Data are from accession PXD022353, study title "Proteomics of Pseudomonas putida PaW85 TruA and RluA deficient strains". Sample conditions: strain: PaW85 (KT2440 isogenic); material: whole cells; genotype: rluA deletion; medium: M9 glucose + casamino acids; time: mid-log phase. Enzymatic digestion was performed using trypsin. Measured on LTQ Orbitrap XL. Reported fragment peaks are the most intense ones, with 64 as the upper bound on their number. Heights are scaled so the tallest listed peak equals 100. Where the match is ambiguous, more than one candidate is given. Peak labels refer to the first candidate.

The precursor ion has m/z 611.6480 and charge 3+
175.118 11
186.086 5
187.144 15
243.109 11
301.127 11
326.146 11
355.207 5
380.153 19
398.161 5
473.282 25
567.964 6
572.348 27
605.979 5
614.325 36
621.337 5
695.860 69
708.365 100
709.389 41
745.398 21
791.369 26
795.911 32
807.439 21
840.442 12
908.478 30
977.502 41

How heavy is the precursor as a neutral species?
Neutral mass = 3 × (m/z − 1.00728) = 1831.922 Da.

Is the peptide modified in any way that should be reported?
The answer is no.

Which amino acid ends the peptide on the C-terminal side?
R, that is, arginine.

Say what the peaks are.
* 175.12 = y1+
* 186.09 = internal-GQ
* 243.11 = b3+
* 301.13 = internal-YH
* 326.15 = b4-H2O+
* 355.21 = y6++
* 473.28 = y4+
* 572.35 = y5+
* 605.98 = precursor-NH3+++
* 614.33 = y10++
* 695.86 = y11++
* 745.40 = y12++
* 795.91 = y13++
* 840.44 = y7+
* 977.50 = y8+

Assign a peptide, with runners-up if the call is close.
#1 GGQTVYHIHMHVLGQR: very high, 99%

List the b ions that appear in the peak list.
b3.

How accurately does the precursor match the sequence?
Calculated m/z: 611.6494; error: -2.3 ppm.